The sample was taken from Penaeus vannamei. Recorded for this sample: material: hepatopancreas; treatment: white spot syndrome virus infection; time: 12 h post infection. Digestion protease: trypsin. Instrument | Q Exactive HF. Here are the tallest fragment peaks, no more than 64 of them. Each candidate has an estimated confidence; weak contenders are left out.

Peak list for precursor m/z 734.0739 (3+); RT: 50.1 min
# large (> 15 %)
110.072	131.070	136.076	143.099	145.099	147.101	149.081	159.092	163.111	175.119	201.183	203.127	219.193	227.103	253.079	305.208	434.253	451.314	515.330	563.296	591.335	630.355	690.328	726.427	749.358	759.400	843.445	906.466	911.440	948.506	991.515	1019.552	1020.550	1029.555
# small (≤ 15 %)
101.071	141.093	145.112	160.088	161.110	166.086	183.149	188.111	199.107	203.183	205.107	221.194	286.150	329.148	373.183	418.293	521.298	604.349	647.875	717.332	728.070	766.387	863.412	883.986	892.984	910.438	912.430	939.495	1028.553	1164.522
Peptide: [iTRAQ8plex]-EEADK[iTRAQ8plex]LFEDVLQR (99%)
Mods: an iTRAQ 8-plex tag on the N-terminus and an iTRAQ 8-plex tag on K5
Bonds covered: 10 of 12
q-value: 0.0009
Organism: Penaeus vannamei
Precursor neutral mass: 2199.200 Da
Residues whose order the peaks leave open: A3-D4, L11-Q12
Peak assignments: Q immonium 101.071, y1+ 175.119, y2-NH3+ 286.150, b1+ 434.253, y4+ 515.330, b2+ 563.296, b5++ 591.335, y5+ 630.355, b6++ 647.875, y9++ 726.427, prec-H2O+++ 728.070, b4+ 749.358, y6+ 759.400, b9++ 843.445, y12++ 883.986, b10++ 892.984, y7+ 906.466, y8+ 1019.552